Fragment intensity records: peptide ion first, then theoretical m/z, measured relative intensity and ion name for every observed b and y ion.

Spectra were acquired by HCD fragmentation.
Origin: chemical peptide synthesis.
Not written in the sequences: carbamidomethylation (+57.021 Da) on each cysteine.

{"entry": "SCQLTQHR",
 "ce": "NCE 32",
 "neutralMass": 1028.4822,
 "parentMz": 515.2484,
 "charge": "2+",
 "mz_values": [175.119,248.070,312.178,376.129,391.717,440.236,471.732,489.213,541.284,654.368,782.427,855.378],
 "intensity_values": [3000,4899,2300,2500,700,2900,1700,600,7900,7797,9999,200],
 "label": ["y1+","b2+","y2+","b3+","y6++","y3+","y7++","b4+","y4+","y5+","y6+","b7+"]}

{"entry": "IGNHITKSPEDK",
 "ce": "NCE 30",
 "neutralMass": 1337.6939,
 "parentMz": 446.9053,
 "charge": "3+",
 "mz_values": [147.113,171.113,244.621,262.140,288.137,352.185,382.724,391.182,402.709,422.215,426.240,459.251,488.235,527.780,535.299,539.288,575.267,584.801,596.801,613.312,636.346,703.362,764.441,804.410,851.473,917.494],
 "intensity_values": [1100,600,1000,2800,400,300,300,300,300,2199,700,200,3601,2300,700,200,2700,1000,500,9999,500,800,200,2700,100,1300],
 "label": ["y1+","b2+","y4++","y2+","y5++","y6++","b7++","y3+","y7++","b4+","b8++","y8++","y4+","y9++","b5+","b10++","y5+","y10++","b11++","y11++","b6+","y6+","b7+","y7+","b8+","y8+"]}

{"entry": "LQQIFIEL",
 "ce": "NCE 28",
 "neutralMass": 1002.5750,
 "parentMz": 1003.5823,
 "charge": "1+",
 "mz_values": [242.150,370.208,483.293,630.361,743.445,872.488],
 "intensity_values": [4799,9999,3899,4699,1999,1100],
 "label": ["b2+","b3+","b4+","b5+","b6+","b7+"]}

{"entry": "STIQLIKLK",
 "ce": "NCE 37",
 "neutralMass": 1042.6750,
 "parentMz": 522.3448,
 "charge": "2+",
 "mz_values": [147.113,189.087,260.197,302.171,371.763,388.292,428.305,430.230,478.829,501.376,543.314,614.460,656.398,742.519,855.603,897.577,956.650],
 "intensity_values": [4799,9101,6699,1100,700,9999,1700,1899,400,6699,1300,8900,200,7797,3601,300,100],
 "label": ["y1+","b2+","y2+","b3+","y6++","y3+","y7++","b4+","y8++","y4+","b5+","y5+","b6+","y6+","y7+","b8+","y8+"]}

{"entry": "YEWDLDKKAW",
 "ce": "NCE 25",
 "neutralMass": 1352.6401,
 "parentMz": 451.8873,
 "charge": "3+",
 "mz_values": [205.097,266.666,276.134,293.113,380.721,404.229,438.235,531.274,595.796,647.351,760.435,875.462],
 "intensity_values": [6464,244,610,2073,1463,366,854,9999,7441,854,732,1219],
 "label": ["y1+","y4++","y2+","b2+","y6++","y3+","y7++","y8++","y9++","y5+","y6+","y7+"]}

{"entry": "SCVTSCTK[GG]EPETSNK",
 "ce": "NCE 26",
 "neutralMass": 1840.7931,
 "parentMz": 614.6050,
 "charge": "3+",
 "mz_values": [248.070,261.156,338.169,347.138,348.188,448.186,449.235,519.721,523.759,584.242,654.298,675.331,697.814,748.338,797.872,804.373,1046.511,1147.559,1167.477],
 "intensity_values": [6201,300,2600,1700,400,900,700,300,500,1000,1400,7499,2700,8500,9999,2400,400,500,800],
 "label": ["b2+","y2+","y6++","b3+","y3+","b4+","y4+","b8++","y8++","b9++","y10++","y6+","y11++","y12++","y13++","y7+","y8+","y9+","b9+"]}

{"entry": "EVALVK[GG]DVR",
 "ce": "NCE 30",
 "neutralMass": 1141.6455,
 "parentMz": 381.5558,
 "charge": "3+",
 "mz_values": [175.119,229.118,274.187,300.155,316.180,365.714,389.214,413.239,422.256,631.352,730.421,843.505],
 "intensity_values": [1600,600,9999,500,1300,3000,4899,200,600,4199,2800,200],
 "label": ["y1+","b2+","y2+","b3+","y4++","y5++","y3+","b4+","y6++","y4+","y5+","y6+"]}

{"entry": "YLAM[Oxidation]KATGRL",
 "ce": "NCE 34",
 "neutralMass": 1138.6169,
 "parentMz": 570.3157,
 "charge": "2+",
 "mz_values": [277.155,288.203,323.206,345.224,348.192,396.723,432.242,446.272,488.784,495.227,504.768,517.309,623.322,645.404,694.359,792.440,863.477,976.561],
 "intensity_values": [8100,100,1200,1200,3798,3000,8300,3701,3601,600,400,9999,200,6899,200,1899,4499,200],
 "label": ["b2+","y2+","y6++","y3+","b3+","y7++","y8++","y4+","y9++","b4+","b9++","y5+","b5+","y6+","b6+","y7+","y8+","y9+"]}